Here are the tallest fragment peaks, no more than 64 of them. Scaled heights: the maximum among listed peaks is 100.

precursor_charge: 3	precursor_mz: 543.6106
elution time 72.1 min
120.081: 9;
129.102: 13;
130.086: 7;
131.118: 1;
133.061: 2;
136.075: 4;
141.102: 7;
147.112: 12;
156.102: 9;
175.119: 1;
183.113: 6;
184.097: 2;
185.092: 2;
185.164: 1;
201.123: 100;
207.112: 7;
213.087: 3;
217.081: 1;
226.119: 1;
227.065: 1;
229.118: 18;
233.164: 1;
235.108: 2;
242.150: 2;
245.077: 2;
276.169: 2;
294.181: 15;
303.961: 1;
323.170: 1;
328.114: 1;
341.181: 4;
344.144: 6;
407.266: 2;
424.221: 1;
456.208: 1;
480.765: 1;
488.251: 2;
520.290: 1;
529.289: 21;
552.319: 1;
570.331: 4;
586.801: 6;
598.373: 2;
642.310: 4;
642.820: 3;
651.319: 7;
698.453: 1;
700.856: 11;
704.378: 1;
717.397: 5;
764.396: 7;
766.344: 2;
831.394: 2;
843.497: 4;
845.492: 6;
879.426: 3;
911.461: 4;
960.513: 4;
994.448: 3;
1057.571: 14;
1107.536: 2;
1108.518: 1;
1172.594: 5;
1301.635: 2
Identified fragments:
| m/z | ion |
|---|---|
| 147.112 | y1 +K |
| 294.181 | y2 +F |
| 407.266 | y3 +I |
| 570.331 | y4 +Y |
| 717.397 | y5 +F |
| 845.492 | y6 +K |
| 960.513 | y7 +D |
| 480.765 | y7^2 |
| 1057.571 | y8 +P |
| 529.289 | y8^2 |
| 1172.594 | y9 +D |
| 586.801 | y9^2 |
| 1301.635 | y10 +E |
| 651.319 | y10^2 |
| 700.856 | y11^2 +V |
| 229.118 | b2 +DI |
| 129.102 | y1-18 |
| 130.086 | y1-17 |
| 276.169 | y2-18 |
| 552.319 | y4-18 |
| 520.290 | y8-18^2 |
| 642.310 | y10-18^2 |
| 201.123 | a2 |
| 185.092 | int. DP-28 |
| 213.087 | int. DP |
| 217.081 | int. ED-28 |
| 227.065 | int. ED-18 |
| 245.077 | int. ED |
| 328.114 | int. DPD |
| 341.181 | int. PDK |
| 344.144 | int. VED |
| 424.221 | int. FYI |
| 456.208 | int. DPDK |
| 488.251 | int. PDKF |
| 764.396 | int. PDKFYI |
| 120.081 | Imm-F |
| 136.075 | Imm-Y |
First choice: DIVEDPDKFYIFK
Confidence: 0.99
Mods: none
Precursor error: -2.1 ppm
Intensity explained: 80%
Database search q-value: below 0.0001
Protein: Sarcalumenin (Srl, Q7TQ48)

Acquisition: The biological source of the sample is Mus musculus. Protease used: trypsin. Instrument: Q Exactive HF (fragmentation by HCD).